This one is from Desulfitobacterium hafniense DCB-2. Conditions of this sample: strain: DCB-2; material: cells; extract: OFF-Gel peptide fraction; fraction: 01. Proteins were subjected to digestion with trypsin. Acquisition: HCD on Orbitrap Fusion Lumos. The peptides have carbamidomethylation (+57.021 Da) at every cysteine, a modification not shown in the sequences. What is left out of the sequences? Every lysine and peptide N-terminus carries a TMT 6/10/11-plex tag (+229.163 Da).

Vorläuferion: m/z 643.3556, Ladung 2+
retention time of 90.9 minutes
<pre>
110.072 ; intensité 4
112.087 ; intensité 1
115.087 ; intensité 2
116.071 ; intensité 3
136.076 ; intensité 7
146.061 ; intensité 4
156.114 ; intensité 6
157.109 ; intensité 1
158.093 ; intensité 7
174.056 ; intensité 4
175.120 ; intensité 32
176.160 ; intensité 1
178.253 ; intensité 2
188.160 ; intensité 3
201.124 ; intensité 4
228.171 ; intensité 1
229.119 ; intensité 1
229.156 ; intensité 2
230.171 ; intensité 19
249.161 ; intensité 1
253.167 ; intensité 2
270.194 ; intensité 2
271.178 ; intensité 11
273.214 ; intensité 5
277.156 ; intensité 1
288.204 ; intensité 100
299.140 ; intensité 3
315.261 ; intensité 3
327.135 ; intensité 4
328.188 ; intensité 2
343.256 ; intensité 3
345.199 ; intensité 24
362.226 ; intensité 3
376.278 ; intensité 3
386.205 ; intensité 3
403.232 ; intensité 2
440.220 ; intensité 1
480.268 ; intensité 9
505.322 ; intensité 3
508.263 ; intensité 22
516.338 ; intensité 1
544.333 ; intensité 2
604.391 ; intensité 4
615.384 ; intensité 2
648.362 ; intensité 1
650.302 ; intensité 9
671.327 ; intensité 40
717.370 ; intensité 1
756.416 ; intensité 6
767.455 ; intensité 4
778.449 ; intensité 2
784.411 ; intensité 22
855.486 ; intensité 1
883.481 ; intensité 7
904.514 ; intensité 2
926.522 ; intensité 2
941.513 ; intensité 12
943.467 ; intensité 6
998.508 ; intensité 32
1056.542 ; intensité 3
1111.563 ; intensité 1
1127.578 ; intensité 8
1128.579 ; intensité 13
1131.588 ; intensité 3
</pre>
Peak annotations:
ion	m/z
imm(R-17)	112.087
imm(Y)	136.076
y1-18	157.109
y1-17	158.093
y1	175.120
internal DL-28	201.124
internal DL	229.119
tag ion	230.171
internal YI-28	249.161
y2-18	270.194
y2-17	271.178
internal YI	277.156
y2	288.204
internal YY-28	299.140
internal YY	327.135
internal IVD	328.188
b1	345.199
y3-17	386.205
y3	403.232
internal YYI	440.220
a2	480.268
b2	508.263
y5	615.384
b3	671.327
a4	756.416
y6	778.449
b4	784.411
a5	855.486
b5	883.481
y7	941.513
b6	998.508
Best hit: DYYIVDLR [0.98]
Mods: only the fixed ones | Calculated monoisotopic mass: 1284.6917 Da | Precursor error: +3.9 ppm | Bonds covered: 7 of 7